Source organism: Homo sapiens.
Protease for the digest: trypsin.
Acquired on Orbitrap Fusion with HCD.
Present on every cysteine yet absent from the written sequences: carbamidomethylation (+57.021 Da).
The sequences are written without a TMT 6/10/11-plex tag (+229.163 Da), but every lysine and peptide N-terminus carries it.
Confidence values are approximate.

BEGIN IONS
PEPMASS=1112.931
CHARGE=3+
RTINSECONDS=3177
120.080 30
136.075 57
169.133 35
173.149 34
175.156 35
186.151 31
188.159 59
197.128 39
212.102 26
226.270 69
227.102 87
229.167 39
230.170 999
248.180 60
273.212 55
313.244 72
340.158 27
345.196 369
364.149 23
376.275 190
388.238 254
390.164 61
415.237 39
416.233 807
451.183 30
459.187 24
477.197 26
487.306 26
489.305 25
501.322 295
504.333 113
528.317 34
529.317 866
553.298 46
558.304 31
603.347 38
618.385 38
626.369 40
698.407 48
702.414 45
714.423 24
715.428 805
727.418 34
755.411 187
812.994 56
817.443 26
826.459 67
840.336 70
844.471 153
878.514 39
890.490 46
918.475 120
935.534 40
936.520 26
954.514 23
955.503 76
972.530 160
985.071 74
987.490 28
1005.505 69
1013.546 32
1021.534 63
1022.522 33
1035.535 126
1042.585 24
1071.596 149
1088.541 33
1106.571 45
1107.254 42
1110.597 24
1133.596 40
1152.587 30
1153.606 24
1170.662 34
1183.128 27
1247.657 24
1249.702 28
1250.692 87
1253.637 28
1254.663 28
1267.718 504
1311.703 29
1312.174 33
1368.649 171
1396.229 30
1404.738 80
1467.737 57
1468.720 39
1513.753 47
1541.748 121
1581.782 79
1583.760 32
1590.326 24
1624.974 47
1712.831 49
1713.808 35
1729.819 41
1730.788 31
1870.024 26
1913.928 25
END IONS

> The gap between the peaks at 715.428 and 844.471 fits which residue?
Gap of 129.043 observed, consistent with residue mass 129.043 for glutamate (E).

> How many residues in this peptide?
Residue count: 23.

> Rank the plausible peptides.
DALPEYSTFDVNMKPVVQEPNQK - 99%

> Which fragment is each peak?
mz,ion
230.170,intact tag
529.317,b3
416.233,b2
715.428,y4
1267.718,y9
345.196,b1
501.322,a3
388.238,a2
376.275,y1
755.411,b5
1368.649,b10
972.530,y6
844.471,y5
1071.596,y7
1035.535,b14 2+
918.475,b6
504.333,y2
227.102,internal-PE
1250.692,y9-NH3
1404.738,y20 2+
1581.782,b12
955.503,y6-NH3
985.071,y13 2+
1005.505,b7
826.459,y5-H2O
390.164,internal-PEY
1467.737,b11
136.075,imm. Y
812.994,y10 2+
698.407,y4-NH3
1624.974,y10
553.298,internal-PVVQE
702.414,internal-VNMK
1107.254,prec-NH3 3+
626.369,b4
935.534,y12 2+
1133.596,b16 2+
197.128,internal-PV
878.514,y11 2+
603.347,internal-NMK
618.385,y3
169.133,internal-PV-CO
727.418,a5
1170.662,y8
1088.541,b8-H2O
120.080,imm. F
451.183,internal-STFD
1396.229,y20-NH3 2+
987.490,b7-H2O
1253.637,b9
1249.702,y9-H2O
1183.128,b17 2+
487.306,y2-NH3
212.102,internal-PN
477.197,internal-PEYS
489.305,internal-MK
1042.585,y14 2+
364.149,internal-TFD
954.514,y6-H2O

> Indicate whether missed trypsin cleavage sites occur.
None.